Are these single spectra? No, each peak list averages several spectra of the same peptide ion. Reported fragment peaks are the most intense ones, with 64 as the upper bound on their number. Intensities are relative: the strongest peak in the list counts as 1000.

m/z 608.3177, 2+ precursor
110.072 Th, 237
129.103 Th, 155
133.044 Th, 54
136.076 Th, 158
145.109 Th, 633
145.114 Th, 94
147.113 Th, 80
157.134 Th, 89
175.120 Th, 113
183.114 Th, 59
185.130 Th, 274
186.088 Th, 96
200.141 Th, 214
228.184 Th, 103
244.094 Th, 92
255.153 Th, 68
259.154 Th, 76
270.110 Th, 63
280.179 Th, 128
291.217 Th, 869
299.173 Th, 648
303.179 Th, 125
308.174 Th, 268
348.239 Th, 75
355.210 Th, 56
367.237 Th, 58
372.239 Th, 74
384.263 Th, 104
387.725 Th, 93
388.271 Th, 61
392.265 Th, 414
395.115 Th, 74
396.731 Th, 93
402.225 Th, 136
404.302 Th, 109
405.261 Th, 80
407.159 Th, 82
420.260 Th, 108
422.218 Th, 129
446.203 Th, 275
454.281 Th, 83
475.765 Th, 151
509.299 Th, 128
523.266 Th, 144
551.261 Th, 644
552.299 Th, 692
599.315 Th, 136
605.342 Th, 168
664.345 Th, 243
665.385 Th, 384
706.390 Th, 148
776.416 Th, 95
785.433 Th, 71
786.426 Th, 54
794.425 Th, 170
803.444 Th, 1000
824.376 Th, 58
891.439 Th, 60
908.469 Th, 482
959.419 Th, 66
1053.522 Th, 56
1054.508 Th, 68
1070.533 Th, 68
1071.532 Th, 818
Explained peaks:
- y1, 291.217
- y2, 392.265
- y3, 552.299
- y4, 665.385
- y5, 794.425
- y6, 908.469
- b1, 308.174
- b2, 422.218
- b3, 551.261
- b4, 664.345
- b5, 824.376
- y5-H2O, 776.416
- y6-NH3, 891.439
- a1, 280.179
- a3, 523.266
- parent-H2O^2, 599.315
- imm C(cam), 133.044
- imm Y, 136.076
- cleaved tag, 145.109
Top candidate: [+144.1021]-YNEIC[+57.0215]TK[+144.1021]
Conf.: high
Formula: C47[13C]6H86N12[15N]2O16S
Explained intensity: 45%

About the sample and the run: Sample species: Plasmodium falciparum. Fragmentation type: HCD.